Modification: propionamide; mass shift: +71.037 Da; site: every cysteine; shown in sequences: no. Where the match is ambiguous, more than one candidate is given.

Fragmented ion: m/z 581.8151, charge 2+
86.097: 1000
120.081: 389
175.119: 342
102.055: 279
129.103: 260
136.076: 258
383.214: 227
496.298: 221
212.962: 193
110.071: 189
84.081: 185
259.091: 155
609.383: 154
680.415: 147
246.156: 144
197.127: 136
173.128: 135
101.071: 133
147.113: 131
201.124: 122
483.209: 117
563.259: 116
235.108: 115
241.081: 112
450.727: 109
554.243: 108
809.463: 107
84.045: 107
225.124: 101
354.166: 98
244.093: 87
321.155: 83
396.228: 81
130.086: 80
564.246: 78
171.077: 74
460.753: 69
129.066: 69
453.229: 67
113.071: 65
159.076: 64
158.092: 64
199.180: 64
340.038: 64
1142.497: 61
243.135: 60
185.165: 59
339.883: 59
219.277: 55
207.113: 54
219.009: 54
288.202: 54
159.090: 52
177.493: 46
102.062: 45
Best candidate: (-17.03)-QLEEALLHAR, 0.99
Elemental formula: C51H83N15O16 | Monoisotopic mass: 1161.6142 Da | Precursor mass error: +1.2 ppm | Share of listed intensity explained: 58% | Bonds covered: 8 of 9 | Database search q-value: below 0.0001 | Protein: Cingulin like 1 (CGNL1, G5E5V6) | Position in protein: 866-875 | Stretches of unproven order: Q1-L2
Identified fragments:
| m/z | ion |
|---|---|
| 84.045 | a1 |
| 86.097 | imm L/I |
| 101.071 | imm Q |
| 102.055 | imm E |
| 110.071 | imm H |
| 158.092 | y1-NH3 |
| 175.119 | y1 |
| 197.127 | a2 |
| 207.113 | b2-H2O |
| 225.124 | b2 |
| 241.081 | int EE-H2O |
| 243.135 | int LE |
| 246.156 | y2 |
| 259.091 | int EE |
| 354.166 | b3 |
| 383.214 | y3 |
| 396.228 | y7-H2O++ |
| 450.727 | b8-NH3++ |
| 460.753 | y8-H2O++ |
| 483.209 | b4 |
| 496.298 | y4 |
| 554.243 | b5 |
| 609.383 | y5 |
| 680.415 | y6 |
| 809.463 | y7 |

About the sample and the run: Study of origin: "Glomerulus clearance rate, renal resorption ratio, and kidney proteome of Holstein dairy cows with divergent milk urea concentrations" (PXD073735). The sample is from Bos taurus. Recorded for this sample: strain: German Holstein; material: kidney cortex and medulla; medium: total mixed ration, 15% crude protein. The proteins underwent trypsin digestion. Data acquired on Q Exactive HF.